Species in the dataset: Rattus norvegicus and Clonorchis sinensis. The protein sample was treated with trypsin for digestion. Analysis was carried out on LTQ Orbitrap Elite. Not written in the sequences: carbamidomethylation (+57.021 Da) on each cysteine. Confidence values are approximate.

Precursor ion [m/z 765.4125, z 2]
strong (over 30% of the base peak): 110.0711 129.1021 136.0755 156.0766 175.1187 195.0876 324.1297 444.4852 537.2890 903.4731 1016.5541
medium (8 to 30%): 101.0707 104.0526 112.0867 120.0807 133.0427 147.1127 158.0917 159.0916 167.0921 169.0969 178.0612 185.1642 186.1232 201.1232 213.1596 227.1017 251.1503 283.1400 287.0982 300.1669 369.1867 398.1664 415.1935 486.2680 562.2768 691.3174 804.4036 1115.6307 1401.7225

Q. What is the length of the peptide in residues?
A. Length: 13 residues.

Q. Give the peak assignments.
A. 112.09: immonium R-NH3 | 133.04: immonium C(cam) | 158.09: y1-NH3 | 169.10: b2-NH3 | 175.12: y1 | 186.12: b2 | 283.14: b3-NH3 | 287.10: internal GND | 300.17: b3 | 398.17: b4-NH3 | 415.19: b4 | 562.28: y4 | 691.32: y5 | 804.40: y6 | 903.47: y7 | 1016.55: y8 | 1115.63: y9 | 1401.72: y12

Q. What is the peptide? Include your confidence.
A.
* KGNDVLVIECNLR (very strong, 99%)

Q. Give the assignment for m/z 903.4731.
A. The identity of the m/z 903.4731 peak is y7: the last 7 residues (VIECNLR), charge 1+.

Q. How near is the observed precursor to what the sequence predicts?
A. m/z (calc) = 765.4089; error = +4.8 ppm.

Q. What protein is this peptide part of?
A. Carbamoyl-phosphate synthase [ammonia], mitochondrial (Cps1, P07756, Rattus norvegicus), residues 1247 to 1259.